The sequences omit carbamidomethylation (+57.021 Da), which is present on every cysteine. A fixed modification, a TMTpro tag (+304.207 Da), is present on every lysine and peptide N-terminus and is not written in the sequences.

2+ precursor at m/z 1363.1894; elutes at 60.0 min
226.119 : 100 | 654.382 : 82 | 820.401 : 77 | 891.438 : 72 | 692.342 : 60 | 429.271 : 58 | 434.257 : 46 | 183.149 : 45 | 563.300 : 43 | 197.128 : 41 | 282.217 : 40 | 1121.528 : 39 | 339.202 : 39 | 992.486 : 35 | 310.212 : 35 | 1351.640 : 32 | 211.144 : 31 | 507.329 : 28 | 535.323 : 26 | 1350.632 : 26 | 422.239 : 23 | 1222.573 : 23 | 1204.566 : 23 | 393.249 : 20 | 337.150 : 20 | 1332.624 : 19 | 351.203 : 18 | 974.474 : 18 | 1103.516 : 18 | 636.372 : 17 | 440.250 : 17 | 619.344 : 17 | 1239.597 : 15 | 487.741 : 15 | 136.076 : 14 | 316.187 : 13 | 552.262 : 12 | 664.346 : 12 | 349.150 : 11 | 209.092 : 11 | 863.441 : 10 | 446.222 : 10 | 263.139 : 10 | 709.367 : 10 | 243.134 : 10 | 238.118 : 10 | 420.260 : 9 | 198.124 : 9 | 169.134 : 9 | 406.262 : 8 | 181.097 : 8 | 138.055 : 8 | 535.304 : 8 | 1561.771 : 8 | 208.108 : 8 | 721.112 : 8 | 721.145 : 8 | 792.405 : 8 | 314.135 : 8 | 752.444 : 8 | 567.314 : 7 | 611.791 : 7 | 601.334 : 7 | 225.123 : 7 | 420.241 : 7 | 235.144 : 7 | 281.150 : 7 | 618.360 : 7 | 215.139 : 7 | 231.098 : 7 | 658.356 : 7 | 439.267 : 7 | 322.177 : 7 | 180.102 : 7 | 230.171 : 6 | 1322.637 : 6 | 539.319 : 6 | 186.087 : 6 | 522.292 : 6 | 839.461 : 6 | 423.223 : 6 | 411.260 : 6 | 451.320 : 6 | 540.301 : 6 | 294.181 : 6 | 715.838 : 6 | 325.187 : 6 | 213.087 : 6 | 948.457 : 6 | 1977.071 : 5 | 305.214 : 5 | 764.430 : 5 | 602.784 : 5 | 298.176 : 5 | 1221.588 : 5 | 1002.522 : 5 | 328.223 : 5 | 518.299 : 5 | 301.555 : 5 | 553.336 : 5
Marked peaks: 434.26 (b1 +E) | 563.30 (b2 +E) | 692.34 (b3 +E) | 820.40 (b4 +Q) | 891.44 (b5 +A) | 992.49 (b6 +T) | 1121.53 (b7 +E) | 1222.57 (b8 +T) | 1350.63 (b9 +Q) | 446.22 (y5-H2O) | 974.47 (b6-H2O) | 1103.52 (b7-H2O) | 1204.57 (b8-H2O) | 1332.62 (b9-H2O) | 406.26 (a1) | 535.30 (a2) | 664.35 (a3) | 792.41 (a4) | 863.44 (a5) | 1322.64 (a9) | 298.18 (int. PIS) | 310.21 (int. PIV) | 339.20 (int. QPI) | 440.25 (int. TQPI) | 136.08 (Y immonium) | 305.21 (intact tag) | 1351.64 (b9 iso1)
Best candidate: EEEQATETQPIVYAPISASSASI
Confidence in the match: good
Runners-up: -
Modifications: only the fixed ones | Formula: C112[13C]7H190N26[15N]2O44 | Calculated mass: 2724.3666 Da | Residues whose order the peaks leave open: P10-I23

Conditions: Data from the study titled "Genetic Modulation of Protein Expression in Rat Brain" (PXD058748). Origin (species): Rattus norvegicus. Sample conditions: material: whole brain. Cleavage enzyme: trypsin. The spectra come from Orbitrap Fusion, and fragmentation was by HCD.